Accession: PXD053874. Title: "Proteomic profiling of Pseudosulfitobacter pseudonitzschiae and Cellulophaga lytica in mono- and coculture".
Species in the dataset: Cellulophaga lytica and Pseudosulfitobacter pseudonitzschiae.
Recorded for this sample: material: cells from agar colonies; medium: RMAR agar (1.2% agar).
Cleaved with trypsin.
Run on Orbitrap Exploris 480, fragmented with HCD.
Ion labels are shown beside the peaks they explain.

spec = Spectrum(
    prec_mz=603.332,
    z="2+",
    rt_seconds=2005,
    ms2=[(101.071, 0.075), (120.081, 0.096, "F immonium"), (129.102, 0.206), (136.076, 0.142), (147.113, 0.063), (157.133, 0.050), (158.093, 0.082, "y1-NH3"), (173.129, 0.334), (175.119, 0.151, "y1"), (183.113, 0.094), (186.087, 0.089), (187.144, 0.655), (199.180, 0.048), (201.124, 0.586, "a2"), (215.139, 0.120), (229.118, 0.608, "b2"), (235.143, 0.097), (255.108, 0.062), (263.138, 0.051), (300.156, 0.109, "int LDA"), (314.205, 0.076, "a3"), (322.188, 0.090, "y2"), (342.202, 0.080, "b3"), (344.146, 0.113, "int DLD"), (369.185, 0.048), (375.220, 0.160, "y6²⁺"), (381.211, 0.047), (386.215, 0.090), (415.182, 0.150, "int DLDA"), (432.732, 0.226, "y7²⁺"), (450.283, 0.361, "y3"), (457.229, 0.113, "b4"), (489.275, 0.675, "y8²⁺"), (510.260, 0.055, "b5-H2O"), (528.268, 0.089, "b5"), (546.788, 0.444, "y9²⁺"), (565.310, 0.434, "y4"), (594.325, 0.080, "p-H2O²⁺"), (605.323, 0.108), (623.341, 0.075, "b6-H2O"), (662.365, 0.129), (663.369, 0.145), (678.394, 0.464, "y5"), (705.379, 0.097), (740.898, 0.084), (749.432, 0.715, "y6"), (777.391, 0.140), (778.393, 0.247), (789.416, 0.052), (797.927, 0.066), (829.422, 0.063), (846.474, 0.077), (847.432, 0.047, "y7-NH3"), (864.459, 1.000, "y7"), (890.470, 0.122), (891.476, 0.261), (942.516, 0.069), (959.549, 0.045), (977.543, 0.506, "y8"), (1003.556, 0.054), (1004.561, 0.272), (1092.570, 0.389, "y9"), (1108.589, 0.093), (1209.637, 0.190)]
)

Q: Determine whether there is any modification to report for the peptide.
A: Nope.

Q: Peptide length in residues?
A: It contains 10 residues.

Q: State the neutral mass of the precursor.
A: 1204.649 Da, which is the difference m/z − 1.00728 multiplied by 2.

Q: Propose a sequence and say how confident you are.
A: LDLDALDKFR (prob. 0.99)
Looks chimeric with: TVILDYLPNR, 2+, precursor 602.34. Ions: y3 386.22, y5 662.37, b6 705.38, y6 777.39, y7 890.47, y8 1003.56